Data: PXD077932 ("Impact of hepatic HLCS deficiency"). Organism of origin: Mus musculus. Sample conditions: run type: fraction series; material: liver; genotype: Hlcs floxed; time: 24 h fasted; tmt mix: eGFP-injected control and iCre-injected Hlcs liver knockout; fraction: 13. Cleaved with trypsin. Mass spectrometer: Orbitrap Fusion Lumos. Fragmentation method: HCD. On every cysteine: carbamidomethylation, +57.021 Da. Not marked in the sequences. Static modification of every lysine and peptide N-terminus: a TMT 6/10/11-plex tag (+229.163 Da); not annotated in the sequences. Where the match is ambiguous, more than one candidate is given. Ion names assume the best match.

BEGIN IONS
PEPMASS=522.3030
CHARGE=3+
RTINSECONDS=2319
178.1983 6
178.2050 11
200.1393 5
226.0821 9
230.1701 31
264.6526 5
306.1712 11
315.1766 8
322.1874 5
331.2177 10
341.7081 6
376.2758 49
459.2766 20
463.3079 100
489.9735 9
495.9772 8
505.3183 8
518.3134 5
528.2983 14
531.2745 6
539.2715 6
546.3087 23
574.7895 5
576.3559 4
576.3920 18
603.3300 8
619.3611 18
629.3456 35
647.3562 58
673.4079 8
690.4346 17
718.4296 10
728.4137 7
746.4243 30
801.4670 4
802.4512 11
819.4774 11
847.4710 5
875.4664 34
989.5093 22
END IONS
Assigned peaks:
y1: 376.2758
y2: 463.3079
y3: 576.3920
y4: 690.4346
y5: 819.4774
b1: 331.2177
b2: 459.2766
b3: 546.3087
b4: 647.3562
b5: 746.4243
b6: 875.4664
b7: 989.5093
y4-17: 673.4079
y5-18: 801.4670
y5-17: 802.4512
b3-18: 528.2983
b4-18: 629.3456
b5-18: 728.4137
a3: 518.3134
a4: 619.3611
a5: 718.4296
a6: 847.4710
tag ion: 230.1701
Matches:
  TQSTVENLSK - almost certain
Mass error: -0.1 ppm; Observed mass: 1563.887 Da